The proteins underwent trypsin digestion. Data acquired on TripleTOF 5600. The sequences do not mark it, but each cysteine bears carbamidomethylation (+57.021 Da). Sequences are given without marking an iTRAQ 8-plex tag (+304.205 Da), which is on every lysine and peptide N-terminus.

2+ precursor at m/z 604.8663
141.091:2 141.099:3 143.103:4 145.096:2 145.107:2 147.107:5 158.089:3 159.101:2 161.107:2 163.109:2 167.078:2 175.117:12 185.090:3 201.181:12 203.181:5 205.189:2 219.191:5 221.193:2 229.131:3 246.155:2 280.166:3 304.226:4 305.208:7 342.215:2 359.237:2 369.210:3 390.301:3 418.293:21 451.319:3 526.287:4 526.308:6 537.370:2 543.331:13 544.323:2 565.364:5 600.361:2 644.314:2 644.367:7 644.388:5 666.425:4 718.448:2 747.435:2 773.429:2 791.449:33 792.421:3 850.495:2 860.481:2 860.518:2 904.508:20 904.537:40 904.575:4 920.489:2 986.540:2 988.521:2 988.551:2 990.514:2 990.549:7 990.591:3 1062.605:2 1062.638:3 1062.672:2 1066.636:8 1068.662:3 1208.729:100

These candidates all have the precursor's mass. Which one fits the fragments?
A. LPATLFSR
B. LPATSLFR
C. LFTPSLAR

C = LFTPSLAR.

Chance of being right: 0.99
Marked peaks: precursor 1208.729; y7 791.449; b1 418.293; y5 543.331; y1 175.117; y6 644.367; y5-NH3 526.308; b2 565.364; b3 666.425; a1 390.301; internal PSLA 369.210; y2-NH3 229.131; y3-NH3 342.215; b5 850.495; y2 246.155; y7-H2O 773.429; a2 537.370; y3 359.237